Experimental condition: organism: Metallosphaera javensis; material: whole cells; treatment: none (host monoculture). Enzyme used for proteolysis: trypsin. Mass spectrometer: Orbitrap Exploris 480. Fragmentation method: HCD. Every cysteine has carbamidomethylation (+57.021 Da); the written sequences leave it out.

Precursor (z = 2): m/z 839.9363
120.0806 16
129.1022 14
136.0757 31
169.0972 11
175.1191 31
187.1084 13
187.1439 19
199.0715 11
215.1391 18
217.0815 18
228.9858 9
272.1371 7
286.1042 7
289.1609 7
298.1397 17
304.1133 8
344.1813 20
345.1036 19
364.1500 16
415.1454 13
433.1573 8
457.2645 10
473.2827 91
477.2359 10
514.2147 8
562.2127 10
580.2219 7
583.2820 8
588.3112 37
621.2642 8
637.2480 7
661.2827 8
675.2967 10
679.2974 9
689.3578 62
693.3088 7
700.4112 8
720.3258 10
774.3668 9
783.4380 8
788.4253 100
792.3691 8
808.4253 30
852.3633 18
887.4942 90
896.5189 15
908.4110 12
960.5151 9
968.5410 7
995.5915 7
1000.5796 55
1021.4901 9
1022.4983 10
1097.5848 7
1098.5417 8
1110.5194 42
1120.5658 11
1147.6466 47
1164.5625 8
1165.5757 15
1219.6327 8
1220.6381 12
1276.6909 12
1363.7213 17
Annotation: {"175.1191": "y1+ +R", "289.1609": "y2+ +N", "473.2827": "y4+ +AI", "588.3112": "y5+ +N(deam)", "689.3578": "y6+ +T", "788.4253": "y7+ +V", "887.4942": "y8+ +V", "1000.5796": "y9+ +L", "1147.6466": "y10+ +F", "1276.6909": "y11+ +E", "1363.7213": "y12+ +S", "187.1084": "b2+ +VS", "679.2974": "b6+", "272.1371": "y2-NH3+", "169.0972": "b2-H2O+", "298.1397": "b3-H2O+", "514.2147": "b5-H2O+", "661.2827": "b6-H2O+", "774.3668": "b7-H2O+", "199.0715": "int(SE-H2O)", "217.0815": "int(SE)", "286.1042": "int(SES-H2O)", "304.1133": "int(SES)", "364.1500": "int(SEF)", "433.1573": "int(SESE)", "477.2359": "int(SEFL)", "120.0806": "immonium F"}
What it could be:
- VSESEFLVVTN(deam)AINR: firm, 99%
Chemical formula: C73H119N19O26
Theoretical neutral mass: 1677.8574 Da
Precursor error: +0.4 ppm
Intensity explained: 61%
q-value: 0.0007
Observed mass: 1677.858 Da
Residues whose order the peaks leave open: V1-S2, A12-I13